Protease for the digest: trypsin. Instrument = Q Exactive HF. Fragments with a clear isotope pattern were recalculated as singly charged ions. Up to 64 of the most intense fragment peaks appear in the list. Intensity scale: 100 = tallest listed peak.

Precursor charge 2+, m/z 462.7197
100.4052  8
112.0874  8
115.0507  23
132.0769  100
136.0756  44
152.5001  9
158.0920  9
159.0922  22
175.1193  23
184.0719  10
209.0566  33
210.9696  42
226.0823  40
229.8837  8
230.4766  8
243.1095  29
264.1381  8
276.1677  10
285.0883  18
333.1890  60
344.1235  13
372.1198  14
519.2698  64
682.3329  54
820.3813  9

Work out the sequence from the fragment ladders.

The uncharged mass of the precursor at m/z 462.7197 (2+) is 923.425 Da.

y ladder, read from the C-terminal end, beginning with water plus a proton (19.018):
y1 175.1193: +156.1015 = R
y2 276.1677: +101.0484 = T
y3 333.1890: +57.0213 = G
y4 519.2698: +186.0808 = W
y5 682.3329: +163.0631 = Y
Interval from the last y ion to the full peptide (MH+): 242.10 = maybe N + Q; order not shown

What the steps support is <gap 242.10>YWGTR; they leave the rest open.

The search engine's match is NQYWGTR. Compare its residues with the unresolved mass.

242.10 = NQ (calculated 242.102)
Its calculated mass is 923.425 Da, and the precursor gives 923.425.

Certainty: confident
Ions assigned: 112.09 -> imm. R-NH3; 136.08 -> imm. Y; 158.09 -> y1-NH3; 159.09 -> imm. W; 175.12 -> y1; 226.08 -> b2-NH3; 243.11 -> b2; 276.17 -> y2; 333.19 -> y3; 519.27 -> y4; 682.33 -> y5